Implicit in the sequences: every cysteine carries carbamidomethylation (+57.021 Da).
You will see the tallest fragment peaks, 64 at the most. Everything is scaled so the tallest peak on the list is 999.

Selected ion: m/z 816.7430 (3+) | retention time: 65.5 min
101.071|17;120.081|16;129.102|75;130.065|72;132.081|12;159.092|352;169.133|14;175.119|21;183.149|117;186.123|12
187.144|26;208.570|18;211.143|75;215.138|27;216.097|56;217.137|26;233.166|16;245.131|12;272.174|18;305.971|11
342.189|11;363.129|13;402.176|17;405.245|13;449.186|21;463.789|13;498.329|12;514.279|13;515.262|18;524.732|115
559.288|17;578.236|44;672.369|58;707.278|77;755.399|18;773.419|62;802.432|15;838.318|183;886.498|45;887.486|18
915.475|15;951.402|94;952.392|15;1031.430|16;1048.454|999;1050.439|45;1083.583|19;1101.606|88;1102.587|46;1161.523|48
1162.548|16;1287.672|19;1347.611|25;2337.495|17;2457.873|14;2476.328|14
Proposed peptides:
1. LMKGEITLSQWIPLMEENCR (prob. 99%)
Bonds covered: 14 of 19
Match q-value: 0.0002
Measured neutral mass: 2447.207 Da
Residues the ladder does not order: L1-M2, K3-E5, S9-Q10, N18-C19
Labelled peaks: 175.119 y1, 449.186 y3, 578.236 y4, 707.278 y5, 838.318 y6, 951.402 y7, 1048.454 y8, 524.732 y8^2, 1161.523 y9, 1347.611 y10, 245.131 b2, 559.288 b5, 672.369 b6, 773.419 b7, 886.498 b8, 1101.606 b10, 1287.672 b11, 1031.430 y8-NH3, 755.399 b7-H2O, 1083.583 b10-H2O, 217.137 a2, 183.149 int. IP-CO, 186.123 int. KG, 187.144 int. IT-CO, 211.143 int. IP, 215.138 int. IT, 216.097 int. SQ, 402.176 int. SQW, 515.262 int. LSQW, 101.071 Q immonium, 159.092 W immonium

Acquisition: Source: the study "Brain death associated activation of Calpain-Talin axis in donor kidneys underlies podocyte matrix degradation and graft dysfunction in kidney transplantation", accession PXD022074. The sample analysed here came from Homo sapiens. Proteolysis: trypsin. Instrument for these spectra: Q Exactive HF.